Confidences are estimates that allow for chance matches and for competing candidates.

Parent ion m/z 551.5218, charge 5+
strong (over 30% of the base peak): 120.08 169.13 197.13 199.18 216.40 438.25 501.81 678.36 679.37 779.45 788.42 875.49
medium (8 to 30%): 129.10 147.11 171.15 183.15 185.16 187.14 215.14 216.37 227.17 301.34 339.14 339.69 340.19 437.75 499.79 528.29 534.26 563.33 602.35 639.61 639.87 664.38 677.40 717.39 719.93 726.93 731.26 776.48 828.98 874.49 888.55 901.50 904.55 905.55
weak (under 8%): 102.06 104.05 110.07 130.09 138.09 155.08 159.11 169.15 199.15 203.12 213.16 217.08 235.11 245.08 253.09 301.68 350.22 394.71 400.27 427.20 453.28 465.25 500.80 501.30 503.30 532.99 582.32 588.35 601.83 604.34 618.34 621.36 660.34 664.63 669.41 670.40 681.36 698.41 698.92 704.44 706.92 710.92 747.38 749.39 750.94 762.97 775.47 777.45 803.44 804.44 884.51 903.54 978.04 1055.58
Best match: VVLREAGFLRPVTIFGPIADVAREK, very strong
Modifications: none | Molecular formula: C127H209N35O33 | Error: -0.9 ppm | Explained intensity: 20% | Bond coverage: 12 of 24 | From protein: Tight junction protein 1 (Tjp1, P39447) | Order not shown by the fragments: L3-V12, A22-E24
Fragment matches: 102.06 immonium E, 120.08 immonium F, 129.10 y1-H2O, 130.09 y1-NH3, 147.11 y1, 171.15 a2, 199.15 b2, 301.68 y5²⁺, 394.71 y7²⁺, 499.79 y9²⁺, 503.30 y4, 528.29 y10²⁺, 601.83 y11²⁺, 602.35 y5, 669.41 b12²⁺, 710.92 b13-H2O²⁺, 717.39 y6, 719.93 b13²⁺, 776.48 b14²⁺, 788.42 y7, 901.50 y8, 1055.58 y10

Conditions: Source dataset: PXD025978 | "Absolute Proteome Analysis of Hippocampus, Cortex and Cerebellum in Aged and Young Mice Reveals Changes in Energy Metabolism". Source organism: Mus musculus. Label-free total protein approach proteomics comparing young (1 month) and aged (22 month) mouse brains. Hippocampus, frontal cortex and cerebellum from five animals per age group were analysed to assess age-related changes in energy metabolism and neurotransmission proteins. Recorded for this sample: strain: C57BL/10J; extract: SDS lysate, MED FASP LysC and trypsin digest. Proteins were subjected to digestion with trypsin. The spectra come from Q Exactive HF, and fragmentation was by HCD.